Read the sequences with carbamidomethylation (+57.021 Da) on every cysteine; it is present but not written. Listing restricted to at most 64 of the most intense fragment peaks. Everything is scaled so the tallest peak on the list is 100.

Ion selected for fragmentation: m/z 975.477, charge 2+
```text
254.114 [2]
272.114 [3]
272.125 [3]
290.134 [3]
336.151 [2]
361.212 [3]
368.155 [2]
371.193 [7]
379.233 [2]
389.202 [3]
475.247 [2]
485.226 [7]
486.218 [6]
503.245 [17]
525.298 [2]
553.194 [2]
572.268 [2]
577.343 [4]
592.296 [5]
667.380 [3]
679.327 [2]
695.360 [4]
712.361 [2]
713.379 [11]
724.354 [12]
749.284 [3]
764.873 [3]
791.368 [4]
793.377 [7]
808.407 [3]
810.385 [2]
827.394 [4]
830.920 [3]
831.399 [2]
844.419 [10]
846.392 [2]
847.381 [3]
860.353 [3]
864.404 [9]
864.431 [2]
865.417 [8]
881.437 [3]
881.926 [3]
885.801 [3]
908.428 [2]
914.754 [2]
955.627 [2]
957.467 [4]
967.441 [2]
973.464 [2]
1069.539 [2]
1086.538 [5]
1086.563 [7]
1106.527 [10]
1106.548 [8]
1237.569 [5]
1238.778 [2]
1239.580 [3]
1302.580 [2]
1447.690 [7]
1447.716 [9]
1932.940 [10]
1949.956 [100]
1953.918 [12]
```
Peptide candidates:
#1 TSTVNPLMEIANSSQTEK: confident, 99%
PTMs: none | Calculated mass: 1948.9412 Da | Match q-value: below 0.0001 | Neutral mass: 1948.939 Da | Stretches of unproven order: T1-S2, P6-L7, S14-K18
Peak labels:
```text
254.114 [2] unknown
272.114 [3] unknown
272.125 [3] b3-H2O
290.134 [3] b3
336.151 [2] unknown
361.212 [3] unknown
368.155 [2] unknown
371.193 [7] b4-H2O
379.233 [2] unknown
389.202 [3] b4
475.247 [2] a5
485.226 [7] b5-H2O
486.218 [6] b5-NH3
503.245 [17] b5
525.298 [2] unknown
553.194 [2] unknown
572.268 [2] unknown
577.343 [4] unknown
592.296 [5] y5
667.380 [3] unknown
679.327 [2] y6
695.360 [4] b7-H2O
712.361 [2] unknown
713.379 [11] b7
724.354 [12] y13^2+
749.284 [3] unknown
764.873 [3] unknown
791.368 [4] unknown
793.377 [7] y7
808.407 [3] unknown
810.385 [2] unknown
827.394 [4] b8-NH3
830.920 [3] y15^2+
831.399 [2] unknown
844.419 [10] b8
846.392 [2] y8-H2O
847.381 [3] y8-NH3
860.353 [3] unknown
864.404 [9] y8
864.431 [2] unknown
865.417 [8] unknown
881.437 [3] y16^2+
881.926 [3] unknown
885.801 [3] unknown
908.428 [2] unknown
914.754 [2] unknown
955.627 [2] unknown
957.467 [4] unknown
967.441 [2] unknown
973.464 [2] b9
1069.539 [2] b10-NH3
1086.538 [5] b10
1086.563 [7] unknown
1106.527 [10] y10
1106.548 [8] unknown
1237.569 [5] y11
1238.778 [2] unknown
1239.580 [3] unknown
1302.580 [2] unknown
1447.690 [7] unknown
1447.716 [9] y13
1932.940 [10] unknown
1949.956 [100] precursor
1953.918 [12] unknown
```

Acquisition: Sample origin: Flavobacterium johnsoniae. Outer membrane or OMV proteins digested by FASP with trypsin; nanoLC (C18 Aurora 25 cm, 60 min gradient) on timsTOF Pro with DDA-PASEF. The sample: medium: CYE medium. Peptides were generated by digestion with trypsin. MS used: timsTOF Pro.